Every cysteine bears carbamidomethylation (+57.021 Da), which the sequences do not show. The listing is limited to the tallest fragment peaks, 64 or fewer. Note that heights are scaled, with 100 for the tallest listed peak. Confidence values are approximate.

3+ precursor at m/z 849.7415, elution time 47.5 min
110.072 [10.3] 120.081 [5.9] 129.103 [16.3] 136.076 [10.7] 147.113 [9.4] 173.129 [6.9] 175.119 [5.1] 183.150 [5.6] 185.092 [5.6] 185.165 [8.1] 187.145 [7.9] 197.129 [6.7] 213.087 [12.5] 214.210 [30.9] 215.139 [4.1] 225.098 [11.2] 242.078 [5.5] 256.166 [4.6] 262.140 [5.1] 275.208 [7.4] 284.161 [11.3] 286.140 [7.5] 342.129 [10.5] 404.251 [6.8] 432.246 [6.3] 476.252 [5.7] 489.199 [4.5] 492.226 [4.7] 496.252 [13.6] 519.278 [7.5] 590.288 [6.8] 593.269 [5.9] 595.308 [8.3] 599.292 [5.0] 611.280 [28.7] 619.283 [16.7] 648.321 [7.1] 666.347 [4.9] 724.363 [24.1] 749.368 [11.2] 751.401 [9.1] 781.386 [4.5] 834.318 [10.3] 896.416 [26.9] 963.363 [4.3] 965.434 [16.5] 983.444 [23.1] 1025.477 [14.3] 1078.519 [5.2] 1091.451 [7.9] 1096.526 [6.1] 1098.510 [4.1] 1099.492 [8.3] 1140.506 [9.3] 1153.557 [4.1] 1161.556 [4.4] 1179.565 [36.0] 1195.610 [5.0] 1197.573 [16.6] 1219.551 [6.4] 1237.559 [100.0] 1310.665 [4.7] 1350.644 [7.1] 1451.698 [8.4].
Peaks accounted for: 147.113 is y1 +K, 275.208 is y2 +K, 404.251 is y3 +E, 519.278 is y4 +D, 648.321 is y5 +E, 749.368 is y6 +T, 1025.477 is y8 +EF, 1140.506 is y9 +D, 1237.559 is y10 +P, 619.283 is y10++, 1350.644 is y11 +I, 1451.698 is y12 +T, 225.098 is b2 +HS, 496.252 is b5 +TGI, 611.280 is b6 +D, 724.363 is b7 +I, 781.386 is b8 +G, 896.416 is b9 +D, 983.444 is b10 +S, 492.226 is b10++, 1096.526 is b11 +L, 1197.573 is b12 +T, 599.292 is b12++, 1310.665 is b13 +I, 129.103 is y1-H2O, 1219.551 is y10-H2O, 1153.557 is y21-NH3++, 593.269 is b6-H2O, 965.434 is b10-H2O, 1078.519 is b11-H2O, 1179.565 is b12-H2O, 590.288 is b12-H2O++, 185.092 is int. PD-CO, 187.145 is int. LT-CO, 197.129 is int. LT-H2O, 213.087 is int. PD, 215.139 is int. LT, 286.140 is int. GID, 342.129 is int. PDE, 489.199 is int. PDEF, 110.072 is imm H, 120.081 is imm F
Likeliest peptide: HSTGIDIGDSLTIPDEFTEDEKK
Posterior probability: 99%
PTMs: none; Calculated mass: 2546.2024 Da; Precursor error: +0.1 ppm; Share of listed intensity explained: 76%; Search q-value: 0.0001; Protein's organism: Homo sapiens; Precursor neutral mass: 2546.203 Da

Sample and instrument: Sample conditions: material: SDS-PAGE gel band of immunoprecipitate; treatment: immunoprecipitation with monoclonal antibody; extract: antibody pull-down, in-gel digest. Protein cleavage by trypsin. How were the ions fragmented? By HCD.